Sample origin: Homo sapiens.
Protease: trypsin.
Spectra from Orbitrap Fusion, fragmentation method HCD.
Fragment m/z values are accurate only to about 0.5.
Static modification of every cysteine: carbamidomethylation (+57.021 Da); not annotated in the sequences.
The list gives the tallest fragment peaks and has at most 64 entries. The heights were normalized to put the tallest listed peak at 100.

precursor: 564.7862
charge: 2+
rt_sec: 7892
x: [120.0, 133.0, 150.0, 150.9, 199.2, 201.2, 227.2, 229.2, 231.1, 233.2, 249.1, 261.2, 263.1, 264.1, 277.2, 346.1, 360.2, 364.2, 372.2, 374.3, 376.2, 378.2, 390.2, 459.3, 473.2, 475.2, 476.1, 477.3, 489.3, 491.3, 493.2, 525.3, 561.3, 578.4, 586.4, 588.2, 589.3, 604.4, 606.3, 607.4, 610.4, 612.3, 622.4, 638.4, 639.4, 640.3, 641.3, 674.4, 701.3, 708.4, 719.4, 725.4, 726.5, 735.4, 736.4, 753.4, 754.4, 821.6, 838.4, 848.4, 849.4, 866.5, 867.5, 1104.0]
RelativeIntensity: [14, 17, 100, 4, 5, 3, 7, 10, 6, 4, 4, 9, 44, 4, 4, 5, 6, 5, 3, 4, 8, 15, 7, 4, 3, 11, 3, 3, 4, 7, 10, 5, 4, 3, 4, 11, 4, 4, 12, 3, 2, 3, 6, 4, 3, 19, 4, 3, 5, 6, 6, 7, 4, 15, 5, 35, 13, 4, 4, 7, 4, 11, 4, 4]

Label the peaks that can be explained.
y1	150.0
y2	263.1
y6	753.4
b2	229.2
b4	477.3
b5	606.3
b7	866.5
y1-NH3	133.0
b4-H2O	459.3
b5-H2O	588.2
b7-H2O	848.4
a2	201.2
a5	578.4
a6	725.4
b6-H2O or y6-H2O	735.4
imm(F)	120.0
b5-H2O isotope	589.3
b5 isotope	607.4
y6 isotope	754.4
b7-H2O isotope	849.4
b7 isotope	867.5

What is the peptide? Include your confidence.
1) LDFTEFLLM 98%

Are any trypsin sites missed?
Count: 0.

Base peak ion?
Ion: y1. m/z: 150.0. Corresponds to the last residue (M), charge 1+.

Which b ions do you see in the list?
b2, b4, b5 and b7.

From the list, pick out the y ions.
y1, y2 and y6.